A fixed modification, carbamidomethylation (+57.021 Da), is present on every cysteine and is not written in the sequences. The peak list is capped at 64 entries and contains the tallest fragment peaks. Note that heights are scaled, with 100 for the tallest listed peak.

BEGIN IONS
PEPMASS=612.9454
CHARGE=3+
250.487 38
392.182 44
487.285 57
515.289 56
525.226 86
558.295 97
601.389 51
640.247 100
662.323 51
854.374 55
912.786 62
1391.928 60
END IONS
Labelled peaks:
mz,ion
525.226,y3 +CW[Trp->Kynurenin]R
640.247,y4 +D
854.374,y6 +TL
515.289,b5
662.323,b6 +M[Oxidation]
Possible identities: {"KGTDIM[Oxidation]YTGTLDCW[Trp->Kynurenin]R": "toss-up, 40%"}
Precursor neutral mass: 1835.814 Da

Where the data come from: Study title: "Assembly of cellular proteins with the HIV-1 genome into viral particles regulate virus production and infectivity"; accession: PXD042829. This one is from Homo sapiens. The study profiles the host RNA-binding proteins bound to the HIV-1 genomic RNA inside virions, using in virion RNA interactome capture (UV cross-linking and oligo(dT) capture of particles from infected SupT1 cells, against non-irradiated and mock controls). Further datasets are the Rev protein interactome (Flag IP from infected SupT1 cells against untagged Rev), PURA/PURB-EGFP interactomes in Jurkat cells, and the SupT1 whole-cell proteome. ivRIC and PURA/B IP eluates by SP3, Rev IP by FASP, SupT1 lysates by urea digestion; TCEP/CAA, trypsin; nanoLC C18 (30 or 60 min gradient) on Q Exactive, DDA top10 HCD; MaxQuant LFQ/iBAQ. Sample details: strain: Jurkat Flp-In T-REx; material: GFP-trap immunoprecipitate from cell lysate. The digestion used trypsin. Mass spectrometer: Q Exactive. Where isotope peaks gave a fragment's charge, it was converted to its singly charged m/z.